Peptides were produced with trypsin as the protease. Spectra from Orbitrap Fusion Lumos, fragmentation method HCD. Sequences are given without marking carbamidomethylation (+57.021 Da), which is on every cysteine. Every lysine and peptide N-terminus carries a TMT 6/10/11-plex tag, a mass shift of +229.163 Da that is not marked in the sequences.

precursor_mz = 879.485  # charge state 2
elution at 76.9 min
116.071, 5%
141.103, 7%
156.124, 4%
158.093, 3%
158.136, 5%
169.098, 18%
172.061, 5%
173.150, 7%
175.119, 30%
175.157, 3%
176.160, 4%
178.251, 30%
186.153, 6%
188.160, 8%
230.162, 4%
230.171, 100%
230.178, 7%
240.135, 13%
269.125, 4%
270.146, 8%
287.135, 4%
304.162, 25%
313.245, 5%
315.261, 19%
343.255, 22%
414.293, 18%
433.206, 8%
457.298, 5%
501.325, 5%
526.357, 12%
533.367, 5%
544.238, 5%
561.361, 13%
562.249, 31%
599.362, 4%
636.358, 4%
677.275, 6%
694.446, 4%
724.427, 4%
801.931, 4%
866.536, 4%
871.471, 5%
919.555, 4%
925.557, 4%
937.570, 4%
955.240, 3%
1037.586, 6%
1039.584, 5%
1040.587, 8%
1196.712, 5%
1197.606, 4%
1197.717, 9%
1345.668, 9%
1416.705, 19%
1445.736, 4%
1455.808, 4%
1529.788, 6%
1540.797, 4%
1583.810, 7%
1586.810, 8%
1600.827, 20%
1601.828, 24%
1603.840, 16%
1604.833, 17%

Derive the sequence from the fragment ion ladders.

Precursor m/z 879.485, charge 2+, neutral mass 1756.955 Da.

The y series is read from the C-terminus and starts from water plus a proton (19.018):
y1 175.119: +156.101 = R
y2 304.162: +129.043 = E
y3 433.206: +129.044 = E
y4 562.249: +129.043 = E
y5 677.275: +115.026 = D
y7 1197.606: +520.331 = a gap that could be K(+229.16) + Y
Step from the final y ion to the whole peptide (MH+): 560.36 = an unread stretch

b series from the N-terminal end, starting value H+ (1.007):
b1 343.255: +342.248 = L/I with the terminal +229.16
b2 414.293: +71.038 = A
b3 561.361: +147.068 = F
b4 724.427: +163.066 = Y
b6 1196.712: +472.285 = a gap that could be D + K(+229.16)

Given the precursor mass, the b ion at 724.427 and the y ion at 677.275 break bonds that are 357.27 apart: K(+229.16)

LAFYKDEEER is the matched peptide, and its calculated mass is 1756.940 Da. The steps do not tell L from I, so the letters chosen there are not shown by the ladders.

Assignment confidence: 99%
Labelled peaks: whole tag (230.17); y4 (562.25); y1 (175.12); y2 (304.16); b1 (343.26); a1 (315.26); b2 (414.29); b3 (561.36); y3 (433.21); y5 (677.28); b6 (1196.71); a3 (533.37); y4-18 (544.24); b4 (724.43); y7 (1197.61); int. YKD (636.36); y2-17 (287.14); y1-17 (158.09)